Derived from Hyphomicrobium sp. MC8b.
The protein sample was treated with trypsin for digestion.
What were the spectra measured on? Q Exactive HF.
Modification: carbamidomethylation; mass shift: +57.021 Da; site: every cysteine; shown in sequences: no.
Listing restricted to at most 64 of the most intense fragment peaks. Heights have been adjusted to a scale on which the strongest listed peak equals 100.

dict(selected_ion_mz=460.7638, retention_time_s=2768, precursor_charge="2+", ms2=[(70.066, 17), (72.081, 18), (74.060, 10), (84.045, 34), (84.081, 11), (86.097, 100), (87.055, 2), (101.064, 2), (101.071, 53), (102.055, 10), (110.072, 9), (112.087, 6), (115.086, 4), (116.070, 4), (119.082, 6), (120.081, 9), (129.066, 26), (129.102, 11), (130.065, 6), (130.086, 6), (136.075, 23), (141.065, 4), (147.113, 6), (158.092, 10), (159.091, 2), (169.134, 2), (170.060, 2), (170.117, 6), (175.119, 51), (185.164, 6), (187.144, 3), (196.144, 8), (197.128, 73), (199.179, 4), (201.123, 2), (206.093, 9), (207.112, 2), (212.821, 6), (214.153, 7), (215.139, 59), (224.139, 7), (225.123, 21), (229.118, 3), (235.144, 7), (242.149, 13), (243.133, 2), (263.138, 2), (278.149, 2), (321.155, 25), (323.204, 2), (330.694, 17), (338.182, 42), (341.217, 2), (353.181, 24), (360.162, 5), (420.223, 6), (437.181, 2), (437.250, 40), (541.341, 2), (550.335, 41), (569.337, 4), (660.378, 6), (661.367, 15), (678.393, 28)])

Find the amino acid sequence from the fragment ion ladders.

For the precursor at m/z 460.7638 in charge state 2+, the neutral mass is 919.513 Da.

The y ladder begins at 19.018 (water plus a proton) and is read from the C-terminus:
y1 175.119: +156.101 = R
y2 338.182: +163.063 = Y
y3 437.250: +99.068 = V
y4 550.335: +113.085 = L/I
y5 678.393: +128.058 = Q
What is left from the last y ion to MH+: 242.13 = maybe E + L/I, or K + N; order not shown

Combined: [242.13]QLVYR. These steps give only the mass of each gap. Any L could be I.

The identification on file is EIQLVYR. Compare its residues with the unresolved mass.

- EI: calculated 242.127, observed 242.13
Peptide mass: 919.513 Da (calculated).

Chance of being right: 0.99
Fragment assignments: y(1) = 175.119 | y(2) = 338.182 | y(3) = 437.250 | y(4) = 550.335 | y(5) = 678.393 | b(2) = 243.133 | y(1)-17 = 158.092 | y(2)-17 = 321.155 | y(3)-17 = 420.223 | y(5)-17 = 661.367 | b(2)-18 = 225.123 | b(3)-18 = 353.181 | a(1) = 102.055 | a(2) = 215.139 | IQ-28 internal = 214.153 | VY-28 internal = 235.144 | IQ internal = 242.149 | VY internal = 263.138 | QLV internal = 341.217 | imm(V) = 72.081 | imm(E-18) = 84.045 | imm(L/I) = 86.097 | imm(Q) = 101.071 | imm(R-17) = 112.087 | imm(Y) = 136.075